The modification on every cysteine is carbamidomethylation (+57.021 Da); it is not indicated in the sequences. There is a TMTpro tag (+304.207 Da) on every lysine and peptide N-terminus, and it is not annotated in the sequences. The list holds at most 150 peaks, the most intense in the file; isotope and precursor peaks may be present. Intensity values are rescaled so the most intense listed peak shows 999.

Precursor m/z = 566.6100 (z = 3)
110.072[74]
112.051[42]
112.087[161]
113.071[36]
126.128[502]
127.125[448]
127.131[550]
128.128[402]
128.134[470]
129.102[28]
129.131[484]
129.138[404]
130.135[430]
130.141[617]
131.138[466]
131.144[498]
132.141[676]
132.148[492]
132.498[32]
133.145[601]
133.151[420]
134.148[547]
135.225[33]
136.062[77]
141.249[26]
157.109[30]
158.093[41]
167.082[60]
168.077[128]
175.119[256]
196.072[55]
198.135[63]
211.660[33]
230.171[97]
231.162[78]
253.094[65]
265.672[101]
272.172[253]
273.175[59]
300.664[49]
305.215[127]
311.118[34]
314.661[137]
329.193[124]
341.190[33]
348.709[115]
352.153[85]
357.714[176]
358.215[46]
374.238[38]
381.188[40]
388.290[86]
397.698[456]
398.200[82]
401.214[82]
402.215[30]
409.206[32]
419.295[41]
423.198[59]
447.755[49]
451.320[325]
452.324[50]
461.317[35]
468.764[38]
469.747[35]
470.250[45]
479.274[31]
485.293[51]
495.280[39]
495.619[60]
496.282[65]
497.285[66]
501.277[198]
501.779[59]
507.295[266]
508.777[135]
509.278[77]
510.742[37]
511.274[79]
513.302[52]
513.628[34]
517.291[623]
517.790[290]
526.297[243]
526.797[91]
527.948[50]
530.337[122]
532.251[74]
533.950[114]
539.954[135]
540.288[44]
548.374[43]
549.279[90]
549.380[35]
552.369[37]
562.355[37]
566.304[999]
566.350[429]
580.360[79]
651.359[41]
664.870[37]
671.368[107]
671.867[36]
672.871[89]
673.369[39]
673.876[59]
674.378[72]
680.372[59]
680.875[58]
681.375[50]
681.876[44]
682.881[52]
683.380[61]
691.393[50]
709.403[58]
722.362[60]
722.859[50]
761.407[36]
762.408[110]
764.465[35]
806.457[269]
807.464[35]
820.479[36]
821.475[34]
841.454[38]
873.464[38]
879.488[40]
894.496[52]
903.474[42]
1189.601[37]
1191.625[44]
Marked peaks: 112.087 -> immonium R-NH3, 126.128 -> reporter ion, 127.125 -> reporter ion, 127.131 -> reporter ion, 128.128 -> reporter ion, 128.134 -> reporter ion, 129.131 -> reporter ion, 129.138 -> reporter ion, 130.135 -> reporter ion, 130.141 -> reporter ion, 131.138 -> reporter ion, 131.144 -> reporter ion, 132.141 -> reporter ion, 132.148 -> reporter ion, 133.145 -> reporter ion, 133.151 -> reporter ion, 134.148 -> reporter ion, 231.162 -> b1^2, 265.672 -> b2-H3PO4^2, 305.215 -> intact tag, 314.661 -> b2^2, 397.698 -> b4-H3PO4^2, 398.200 -> b4-H3PO4^2+i, 451.320 -> y1, 452.324 -> y1+i, 461.317 -> b1, 510.742 -> b6-H3PO4^2, 530.337 -> b2-H3PO4, 533.950 -> precursor-H3PO4^3, 562.355 -> y2-H2O, 580.360 -> y2, 691.393 -> y3-H2O, 709.403 -> y3, 806.457 -> y4, 807.464 -> y4+i
Proposed peptides:
  RS(ph)PS(ph)PEEK [confident]
Modifications: phosphorylation on S2 and phosphorylation on S4
Formula: C54[13C]14H116N14[15N]4O27P2
Calculated monoisotopic mass: 1696.8084 Da
Precursor mass error: -0.1 ppm
Share of listed intensity explained: 55%
Cleavages seen: 6 of 7
Protein match: DnaJ homolog subfamily B member 2 (DNAJB2, P25686)
Protein's organism: Homo sapiens
Precursor neutral mass: 1696.808 Da
Residues the ladder does not order: P3-S4

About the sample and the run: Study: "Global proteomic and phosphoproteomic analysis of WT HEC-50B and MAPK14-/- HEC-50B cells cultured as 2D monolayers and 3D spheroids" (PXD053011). This sample is of Homo sapiens origin. CSK lysis, reduction/alkylation, LysC/trypsin digestion, TMTpro 16plex labelling, pooling, high pH reversed-phase fractionation, Fe-NTA phosphopeptide enrichment; nanoLC on Aurora C18, 100 min gradient, Orbitrap Exploris 480 turboTMTpro, HCD. Recorded for this sample: strain: HEC-50B; material: cells; time: 12 days culture; extract: phosphopeptides (Fe-NTA enrichment); mixed conditions: wild type and MAPK14 knockout, 2D monolayer and 3D spheroid; fraction: 4. Digestion enzyme: trypsin. Spectra from Orbitrap Exploris 480, fragmentation method HCD.